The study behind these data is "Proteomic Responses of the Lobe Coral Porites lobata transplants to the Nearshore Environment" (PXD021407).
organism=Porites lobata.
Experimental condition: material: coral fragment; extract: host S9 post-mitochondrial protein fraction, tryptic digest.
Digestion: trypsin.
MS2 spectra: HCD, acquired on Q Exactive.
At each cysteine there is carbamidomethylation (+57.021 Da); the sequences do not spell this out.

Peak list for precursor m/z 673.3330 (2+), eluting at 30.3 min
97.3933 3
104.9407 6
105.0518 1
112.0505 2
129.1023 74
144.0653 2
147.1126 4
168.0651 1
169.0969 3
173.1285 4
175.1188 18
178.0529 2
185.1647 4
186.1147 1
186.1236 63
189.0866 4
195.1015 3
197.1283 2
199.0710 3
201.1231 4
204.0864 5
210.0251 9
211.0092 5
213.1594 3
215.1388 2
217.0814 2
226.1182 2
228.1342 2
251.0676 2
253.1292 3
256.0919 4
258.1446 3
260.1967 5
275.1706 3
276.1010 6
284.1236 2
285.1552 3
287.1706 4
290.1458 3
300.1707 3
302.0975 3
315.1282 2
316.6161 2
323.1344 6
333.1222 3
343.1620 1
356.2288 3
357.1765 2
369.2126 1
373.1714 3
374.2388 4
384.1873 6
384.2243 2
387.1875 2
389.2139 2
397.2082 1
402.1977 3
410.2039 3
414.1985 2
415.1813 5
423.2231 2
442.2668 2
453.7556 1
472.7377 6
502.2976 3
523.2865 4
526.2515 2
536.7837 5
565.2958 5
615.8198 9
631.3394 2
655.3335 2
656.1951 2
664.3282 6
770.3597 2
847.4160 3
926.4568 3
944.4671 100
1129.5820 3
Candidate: DTGKPSEELVDR
Certainty: near certain, 99%
Close rivals: -
PTMs: none
Chemical formula: C55H92N16O23
Precursor mass error: -0.5 ppm
Share of listed intensity explained: 40%
Bonds covered: 10 of 11
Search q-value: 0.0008
Residues whose order the peaks leave open: S6-E7
Assignments:
y1	175.1188
a2	189.0866
b2-H2O	199.0710
b2	217.0814
b3-H2O	256.0919
internal TGK	287.1706
y2	290.1458
b4-H2O	384.1873
internal TGKP	384.2243
y3	389.2139
b4	402.1977
y8++	472.7377
y4	502.2976
y9++	536.7837
y10++	565.2958
y11++	615.8198
y5	631.3394
internal PSEELV	655.3335
p-H2O++	664.3282
y7	847.4160
y8-H2O	926.4568
y8	944.4671
y10	1129.5820